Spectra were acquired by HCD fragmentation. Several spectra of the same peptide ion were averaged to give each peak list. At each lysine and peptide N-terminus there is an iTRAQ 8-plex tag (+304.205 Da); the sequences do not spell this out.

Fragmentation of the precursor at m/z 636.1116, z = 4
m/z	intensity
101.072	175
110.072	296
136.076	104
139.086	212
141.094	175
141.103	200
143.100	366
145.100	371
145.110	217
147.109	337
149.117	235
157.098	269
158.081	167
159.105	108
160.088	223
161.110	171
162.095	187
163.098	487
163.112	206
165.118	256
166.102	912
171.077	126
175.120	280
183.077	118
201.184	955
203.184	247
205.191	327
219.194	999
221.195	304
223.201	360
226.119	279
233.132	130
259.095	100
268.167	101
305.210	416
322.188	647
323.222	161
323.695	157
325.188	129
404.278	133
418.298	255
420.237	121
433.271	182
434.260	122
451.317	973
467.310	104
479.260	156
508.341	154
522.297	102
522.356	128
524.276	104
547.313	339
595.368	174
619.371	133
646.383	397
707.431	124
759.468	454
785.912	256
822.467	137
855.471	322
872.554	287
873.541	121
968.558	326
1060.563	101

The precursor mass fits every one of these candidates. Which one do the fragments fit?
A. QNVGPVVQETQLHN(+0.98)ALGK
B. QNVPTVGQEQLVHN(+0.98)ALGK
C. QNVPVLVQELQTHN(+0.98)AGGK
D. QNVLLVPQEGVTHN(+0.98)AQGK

Answer D: QNVLLVPQEGVTHN(+0.98)AQGK. Series b and y, matched ions: 5 for A, 7 for B, 5 for C and 12 for D.

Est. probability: 0.99
Assignments: {"101.072": "immonium Q", "110.072": "immonium H", "305.210": "whole tag", "325.188": "internal VPQ", "433.271": "b1+", "451.317": "y1+", "508.341": "y2+", "524.276": "y12+++", "547.313": "b2+", "619.371": "y3-NH3+", "646.383": "b3+", "707.431": "y4+", "759.468": "b4+", "785.912": "y12++", "822.467": "y5+", "872.554": "b5+", "1060.563": "y7+"}